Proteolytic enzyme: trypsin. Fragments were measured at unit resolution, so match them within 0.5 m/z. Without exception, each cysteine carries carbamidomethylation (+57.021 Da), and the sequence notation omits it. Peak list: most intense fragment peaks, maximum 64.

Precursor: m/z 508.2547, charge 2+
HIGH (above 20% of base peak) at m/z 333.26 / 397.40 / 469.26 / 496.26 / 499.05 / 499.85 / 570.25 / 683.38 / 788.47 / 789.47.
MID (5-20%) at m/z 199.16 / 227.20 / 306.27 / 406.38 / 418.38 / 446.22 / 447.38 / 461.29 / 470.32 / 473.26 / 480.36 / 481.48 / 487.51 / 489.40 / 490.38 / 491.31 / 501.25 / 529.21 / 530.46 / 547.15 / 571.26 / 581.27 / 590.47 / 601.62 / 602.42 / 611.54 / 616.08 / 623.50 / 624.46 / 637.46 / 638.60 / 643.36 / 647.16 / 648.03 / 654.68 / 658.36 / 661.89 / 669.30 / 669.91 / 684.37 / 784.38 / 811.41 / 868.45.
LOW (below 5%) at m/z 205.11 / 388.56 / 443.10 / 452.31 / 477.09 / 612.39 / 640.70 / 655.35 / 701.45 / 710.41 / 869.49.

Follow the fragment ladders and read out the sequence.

The precursor m/z of 508.2547 at charge 2+ translates to a neutral mass of 1014.495 Da.

y fragments, read from the C-terminus, starting with one water and one proton (19.018):
y2 306.27: +287.25 = tentatively M + R, or T + W, order unknown
y3 469.26: +162.99 = Y
y4 570.25: +100.99 = T
y5 683.38: +113.13 = L/I
y6 811.41: +128.03 = K/Q
y7 868.45: +57.04 = G
From the end of the y ladder to the whole peptide (MH+): 147.05 = F

b series read N-terminus first; origin at a proton (1.007):
b2 205.11: +204.10 = tentatively F + G, or G + M(+15.99), order unknown
b3 333.26: +128.15 = K/Q
b4 446.22: +112.96 = L/I
b6 710.41: +264.19 = tentatively T + Y, order unknown
Delta (MH+ - H2O - last b): 287.08 = tentatively M + R, or T + W, order unknown

The steps fix FG(K/Q)LTY<287.25>, where a mass stands for residues that they leave open. Read L as L or I.

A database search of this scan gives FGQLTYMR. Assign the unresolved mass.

MR weighs 287.142, for the gap of 287.25.
Total: 1014.496 Da calculated, 1014.495 Da from the precursor.

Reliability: confident, 99%
Peak identities: 499.05 [prec-H2O++] | 570.25 [y4] | 683.38 [y5] | 469.26 [y3] | 397.40 [y6-H2O++] | 333.26 [b3] | 446.22 [b4] | 406.38 [y6++] | 684.37 [y5 iso1] | 571.26 [y4 iso1] | 868.45 [y7] | 306.27 [y2] | 529.21 [b5-H2O] | 811.41 [y6] | 447.38 [b4 iso1] | 470.32 [y3 iso1] | 205.11 [b2] | 710.41 [b6] | 452.31 [y3-NH3] | 869.49 [y7 iso1]